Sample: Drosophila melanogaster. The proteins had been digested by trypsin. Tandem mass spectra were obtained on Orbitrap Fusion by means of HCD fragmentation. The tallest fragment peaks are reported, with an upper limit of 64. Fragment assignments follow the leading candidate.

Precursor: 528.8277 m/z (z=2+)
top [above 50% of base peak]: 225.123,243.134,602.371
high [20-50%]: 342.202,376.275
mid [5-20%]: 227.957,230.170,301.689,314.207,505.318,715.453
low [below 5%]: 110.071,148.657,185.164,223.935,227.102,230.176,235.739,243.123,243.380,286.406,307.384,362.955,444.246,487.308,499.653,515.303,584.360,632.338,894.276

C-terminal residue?
It is lysine (K).

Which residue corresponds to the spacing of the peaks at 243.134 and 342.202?
Spacing 99.068 -> valine (V), residue mass 99.068.

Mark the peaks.
376.28,y1+ +K(+229.16)
505.32,y2+ +E
602.37,y3+ +P
715.45,y4+ +I
243.13,b2+ +(+42.01)-SL
342.20,b3+ +V
487.31,y2-H2O+
584.36,y3-H2O+
225.12,b2-H2O+
314.21,a3+
227.10,int(PE)
230.17,tag ion

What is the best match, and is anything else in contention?
1. (+42.01)-SLVIPEK(+229.16) - 0.99

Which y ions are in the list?
y1, y2, y3 and y4.

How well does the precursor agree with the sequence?
The theoretical m/z is 528.8288, which gives an error of -2.0 ppm.

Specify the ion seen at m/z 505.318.
It is y2+ at m/z 505.318: the last 2 residues (EK), charge 1+.

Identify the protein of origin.
Small ribosomal subunit protein uS13 (RpS18, P41094), residues 2 to 8; the same sequence is also encoded elsewhere (other genes: 1).